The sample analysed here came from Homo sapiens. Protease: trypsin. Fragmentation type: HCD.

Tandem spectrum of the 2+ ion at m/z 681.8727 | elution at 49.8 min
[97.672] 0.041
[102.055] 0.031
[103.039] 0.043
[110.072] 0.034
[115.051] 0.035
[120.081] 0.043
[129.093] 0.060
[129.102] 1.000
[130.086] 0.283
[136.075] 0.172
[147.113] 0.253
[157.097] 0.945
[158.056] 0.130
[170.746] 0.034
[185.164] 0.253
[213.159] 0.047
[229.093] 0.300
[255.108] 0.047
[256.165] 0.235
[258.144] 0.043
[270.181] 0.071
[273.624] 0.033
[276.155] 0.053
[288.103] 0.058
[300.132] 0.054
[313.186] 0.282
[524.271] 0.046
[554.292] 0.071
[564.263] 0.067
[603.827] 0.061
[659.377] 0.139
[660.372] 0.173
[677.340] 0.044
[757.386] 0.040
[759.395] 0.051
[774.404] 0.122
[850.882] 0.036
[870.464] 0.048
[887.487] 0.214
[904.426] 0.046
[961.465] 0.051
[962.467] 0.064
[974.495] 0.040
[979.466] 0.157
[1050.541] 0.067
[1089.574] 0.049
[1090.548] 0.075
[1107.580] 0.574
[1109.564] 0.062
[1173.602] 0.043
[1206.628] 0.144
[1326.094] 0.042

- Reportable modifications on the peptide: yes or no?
  Yes. Modification(s): carbamylation on the N-terminus.

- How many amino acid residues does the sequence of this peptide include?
  11 amino acid residues.

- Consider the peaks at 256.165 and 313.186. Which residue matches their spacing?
  The spacing of 57.021 matches glycine (G), whose residue mass is 57.021.

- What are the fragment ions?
  y1 (147.113); y2 (276.155); y5 (659.377); y6 (774.404); y7 (887.487); y8 (1050.541); y9 (1107.580); y9(2+) (554.292); y10 (1206.628); y10(2+) (603.827); b1 (157.097); b2 (256.165); b3 (313.186); b8 (974.495); y1-NH3 (130.086); y2-H2O (258.144); y6-NH3 (757.386); y7-NH3 (870.464); y9-H2O (1089.574); y9-NH3 (1090.548); a1 (129.102); imm E (102.055); imm Y (136.075)

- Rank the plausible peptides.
  (+43.01)-LVGYLDRNLEK
Assignment confidence: very strong, 99%

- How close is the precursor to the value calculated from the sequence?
  The error is +0.4 ppm, given a calculated m/z of 681.8724.